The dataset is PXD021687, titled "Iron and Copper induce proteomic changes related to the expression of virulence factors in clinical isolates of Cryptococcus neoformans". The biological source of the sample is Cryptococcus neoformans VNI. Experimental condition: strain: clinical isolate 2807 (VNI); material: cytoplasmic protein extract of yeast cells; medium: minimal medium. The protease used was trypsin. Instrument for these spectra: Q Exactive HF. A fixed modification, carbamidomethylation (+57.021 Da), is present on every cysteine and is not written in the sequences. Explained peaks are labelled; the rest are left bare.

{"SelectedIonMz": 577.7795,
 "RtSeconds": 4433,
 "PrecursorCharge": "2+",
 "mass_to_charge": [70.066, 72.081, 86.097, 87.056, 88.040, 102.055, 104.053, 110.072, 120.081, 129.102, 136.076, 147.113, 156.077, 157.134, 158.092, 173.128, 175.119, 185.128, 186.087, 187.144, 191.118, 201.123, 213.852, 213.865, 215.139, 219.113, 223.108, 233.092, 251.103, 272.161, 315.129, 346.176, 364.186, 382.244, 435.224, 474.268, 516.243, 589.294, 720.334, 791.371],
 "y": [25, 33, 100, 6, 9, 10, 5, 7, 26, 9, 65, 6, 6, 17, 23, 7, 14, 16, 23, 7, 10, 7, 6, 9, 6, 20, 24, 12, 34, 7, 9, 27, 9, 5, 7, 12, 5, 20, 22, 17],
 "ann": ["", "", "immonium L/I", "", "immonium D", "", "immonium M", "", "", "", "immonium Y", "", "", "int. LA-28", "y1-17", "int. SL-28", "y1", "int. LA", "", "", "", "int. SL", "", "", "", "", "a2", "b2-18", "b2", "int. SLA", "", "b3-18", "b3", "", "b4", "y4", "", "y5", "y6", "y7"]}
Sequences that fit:
1. YSLAMDAIDR	high
Mods: none | Calculated monoisotopic mass: 1153.5438 Da | Mass error: +0.6 ppm | Protein: Phosphoketolase (CNAG_06923, J9VR37) | Residues the ladder does not order: Y1-S2, A7-D9